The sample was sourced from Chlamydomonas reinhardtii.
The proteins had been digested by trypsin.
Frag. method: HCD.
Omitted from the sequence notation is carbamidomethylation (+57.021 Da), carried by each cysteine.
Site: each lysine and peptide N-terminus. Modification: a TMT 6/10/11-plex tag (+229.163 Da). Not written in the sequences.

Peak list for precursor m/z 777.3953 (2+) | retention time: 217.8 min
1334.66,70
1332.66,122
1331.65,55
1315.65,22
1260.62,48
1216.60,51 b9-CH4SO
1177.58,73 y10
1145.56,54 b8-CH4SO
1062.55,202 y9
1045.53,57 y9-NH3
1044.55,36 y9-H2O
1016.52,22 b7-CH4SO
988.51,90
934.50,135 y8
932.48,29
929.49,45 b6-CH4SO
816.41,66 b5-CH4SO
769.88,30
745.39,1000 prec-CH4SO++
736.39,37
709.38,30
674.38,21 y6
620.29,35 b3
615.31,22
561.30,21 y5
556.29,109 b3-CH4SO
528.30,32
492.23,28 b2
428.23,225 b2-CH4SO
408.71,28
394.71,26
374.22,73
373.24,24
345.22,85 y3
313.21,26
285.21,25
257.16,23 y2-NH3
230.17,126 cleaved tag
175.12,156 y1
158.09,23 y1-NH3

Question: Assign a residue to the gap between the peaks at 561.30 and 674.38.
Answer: For a gap of 113.08, the match is leucine or isoleucine (L/I), with residue mass 113.08.

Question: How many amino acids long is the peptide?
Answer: It contains 11 residues.

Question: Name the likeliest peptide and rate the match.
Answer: M(ox)DQPYLSEAVR, probability 99%

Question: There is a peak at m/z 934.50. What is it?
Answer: m/z 934.50 = y8; the last 8 residues (PYLSEAVR), charge 1+.

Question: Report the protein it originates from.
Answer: Uncharacterized protein (CHLRE_02g091900v5, A0A2K3E1D8), residues 984 to 994.

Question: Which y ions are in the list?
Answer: y1, y3, y5, y6, y8, y9 and y10.